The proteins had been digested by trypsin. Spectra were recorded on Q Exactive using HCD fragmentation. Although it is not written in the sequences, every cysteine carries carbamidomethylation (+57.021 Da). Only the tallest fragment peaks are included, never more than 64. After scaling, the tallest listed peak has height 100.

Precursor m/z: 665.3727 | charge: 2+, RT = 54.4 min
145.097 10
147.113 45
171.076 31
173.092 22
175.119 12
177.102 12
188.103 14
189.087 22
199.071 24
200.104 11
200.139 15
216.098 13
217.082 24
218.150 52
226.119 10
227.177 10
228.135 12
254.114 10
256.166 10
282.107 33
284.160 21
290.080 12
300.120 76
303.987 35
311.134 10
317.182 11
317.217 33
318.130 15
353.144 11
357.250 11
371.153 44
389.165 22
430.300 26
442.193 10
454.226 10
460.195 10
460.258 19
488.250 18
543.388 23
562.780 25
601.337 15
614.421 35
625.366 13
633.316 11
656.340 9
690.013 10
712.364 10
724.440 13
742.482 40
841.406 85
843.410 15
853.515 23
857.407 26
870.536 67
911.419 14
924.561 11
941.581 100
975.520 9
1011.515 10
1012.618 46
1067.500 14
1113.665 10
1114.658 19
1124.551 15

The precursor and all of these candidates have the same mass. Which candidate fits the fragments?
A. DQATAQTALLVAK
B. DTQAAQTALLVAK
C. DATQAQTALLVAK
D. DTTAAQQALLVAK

Answer D: DTTAAQQALLVAK. Matches among the b and y ions: 6 for A, 8 for B, 6 for C and 14 for D.

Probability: 99%
Peak identities: {"y1 +K": 147.113, "y2 +A": 218.150, "y3 +V": 317.217, "y4 +L": 430.300, "y5 +L": 543.388, "y6 +A": 614.421, "y7 +Q": 742.482, "y8 +Q": 870.536, "y9 +A": 941.581, "y10 +A": 1012.618, "y11 +T": 1113.665, "b2 +DT": 217.082, "b3 +T": 318.130, "b4 +A": 389.165, "y2-H2O": 200.139, "y8-NH3": 853.515, "y9-NH3": 924.561, "b2-H2O": 199.071, "b3-H2O": 300.120, "b4-H2O": 371.153, "b5-H2O": 442.193, "a2": 189.087, "internal TA-CO": 145.097, "internal TA": 173.092, "internal AQ": 200.104, "internal LL": 227.177}